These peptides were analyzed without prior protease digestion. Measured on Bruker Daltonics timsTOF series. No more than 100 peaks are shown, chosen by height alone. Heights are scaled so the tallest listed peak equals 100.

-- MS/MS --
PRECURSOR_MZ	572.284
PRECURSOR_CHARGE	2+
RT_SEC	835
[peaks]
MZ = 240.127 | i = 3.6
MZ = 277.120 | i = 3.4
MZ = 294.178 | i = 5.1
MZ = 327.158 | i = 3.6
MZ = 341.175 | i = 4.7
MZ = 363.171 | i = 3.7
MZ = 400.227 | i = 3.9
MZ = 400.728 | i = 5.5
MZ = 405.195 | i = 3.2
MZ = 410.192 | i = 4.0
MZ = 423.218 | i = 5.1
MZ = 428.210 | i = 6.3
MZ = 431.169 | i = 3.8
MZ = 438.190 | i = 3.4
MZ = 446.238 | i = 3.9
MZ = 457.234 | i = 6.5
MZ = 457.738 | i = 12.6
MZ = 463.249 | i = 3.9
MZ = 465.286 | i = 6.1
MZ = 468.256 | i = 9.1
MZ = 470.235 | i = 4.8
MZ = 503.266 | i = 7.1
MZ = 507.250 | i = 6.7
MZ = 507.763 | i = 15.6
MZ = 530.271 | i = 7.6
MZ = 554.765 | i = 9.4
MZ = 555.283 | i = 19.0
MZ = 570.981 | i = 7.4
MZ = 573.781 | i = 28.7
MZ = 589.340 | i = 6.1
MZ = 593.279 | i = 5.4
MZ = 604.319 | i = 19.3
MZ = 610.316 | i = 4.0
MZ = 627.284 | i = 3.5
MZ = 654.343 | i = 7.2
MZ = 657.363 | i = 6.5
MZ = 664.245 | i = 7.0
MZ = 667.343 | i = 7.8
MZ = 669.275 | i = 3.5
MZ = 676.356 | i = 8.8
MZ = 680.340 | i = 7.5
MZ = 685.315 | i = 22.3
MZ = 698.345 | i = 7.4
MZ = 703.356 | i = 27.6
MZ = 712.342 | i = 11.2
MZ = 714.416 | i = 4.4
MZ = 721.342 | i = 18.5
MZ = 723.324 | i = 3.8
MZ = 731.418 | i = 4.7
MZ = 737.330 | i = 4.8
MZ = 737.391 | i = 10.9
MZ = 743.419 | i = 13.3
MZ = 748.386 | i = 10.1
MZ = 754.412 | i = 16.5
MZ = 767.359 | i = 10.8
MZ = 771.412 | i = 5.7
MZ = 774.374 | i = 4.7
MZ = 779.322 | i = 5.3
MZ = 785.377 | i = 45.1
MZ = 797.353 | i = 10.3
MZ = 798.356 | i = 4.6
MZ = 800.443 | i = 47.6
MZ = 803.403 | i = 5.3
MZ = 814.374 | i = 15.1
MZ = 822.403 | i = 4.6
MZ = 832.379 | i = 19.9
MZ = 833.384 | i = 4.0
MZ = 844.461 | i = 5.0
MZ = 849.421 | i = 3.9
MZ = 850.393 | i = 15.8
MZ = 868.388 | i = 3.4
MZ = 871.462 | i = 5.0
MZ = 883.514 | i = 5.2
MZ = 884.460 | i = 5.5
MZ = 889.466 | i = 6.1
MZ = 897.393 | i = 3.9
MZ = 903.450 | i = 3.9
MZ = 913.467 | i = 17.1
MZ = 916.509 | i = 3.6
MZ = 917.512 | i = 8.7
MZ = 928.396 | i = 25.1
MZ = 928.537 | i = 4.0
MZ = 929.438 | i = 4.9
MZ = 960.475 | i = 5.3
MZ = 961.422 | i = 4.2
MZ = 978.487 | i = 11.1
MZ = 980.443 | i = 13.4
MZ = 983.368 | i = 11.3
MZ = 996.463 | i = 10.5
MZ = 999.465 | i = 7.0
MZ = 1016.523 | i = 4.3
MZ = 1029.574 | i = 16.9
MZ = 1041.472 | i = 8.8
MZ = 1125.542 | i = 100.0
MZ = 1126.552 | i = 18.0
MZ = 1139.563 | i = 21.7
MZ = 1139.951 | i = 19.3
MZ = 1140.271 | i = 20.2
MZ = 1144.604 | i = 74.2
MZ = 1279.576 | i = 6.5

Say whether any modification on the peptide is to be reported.
No modification to report.

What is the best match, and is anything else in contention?
ETKSQFEKF
How sure: almost certain

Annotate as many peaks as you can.
  294.178 y2
  423.218 y3
  698.345 y5
  785.377 y6
  913.467 y7
  457.234 y7 2+
  507.763 y8 2+
  721.342 b6
  850.393 b7
  978.487 b8
  680.340 y5-H2O
  767.359 y6-H2O
  341.175 b3-H2O
  428.210 b4-H2O
  703.356 b6-H2O
  832.379 b7-H2O
  960.475 b8-H2O
  822.403 a7
  833.384 b7-H2O M+1

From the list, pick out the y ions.
y2, y3, y5, y6, y7 and y8.